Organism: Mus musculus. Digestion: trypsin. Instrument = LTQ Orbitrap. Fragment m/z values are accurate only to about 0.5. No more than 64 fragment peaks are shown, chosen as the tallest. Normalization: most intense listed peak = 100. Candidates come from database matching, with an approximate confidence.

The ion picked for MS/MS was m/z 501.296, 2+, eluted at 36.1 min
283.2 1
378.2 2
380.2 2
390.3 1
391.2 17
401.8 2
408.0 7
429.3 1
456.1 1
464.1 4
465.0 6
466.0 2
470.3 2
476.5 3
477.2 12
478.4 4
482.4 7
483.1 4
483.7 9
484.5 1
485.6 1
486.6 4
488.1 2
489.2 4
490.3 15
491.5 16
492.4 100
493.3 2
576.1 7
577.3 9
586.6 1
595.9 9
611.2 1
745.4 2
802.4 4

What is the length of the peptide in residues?
Peptide length = 10 residues.

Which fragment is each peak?
y3 391.2; y4 490.3; y5 577.3; y7 745.4; y8 802.4; y8^2 401.8; parent-H2O^2 492.4

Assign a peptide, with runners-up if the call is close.
QAGPASVPLR[Label:13C(6)] (confidence 0.99)

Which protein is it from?
Protein disulfide-isomerase A3 (Pdia3, P27773), residues 131 to 140.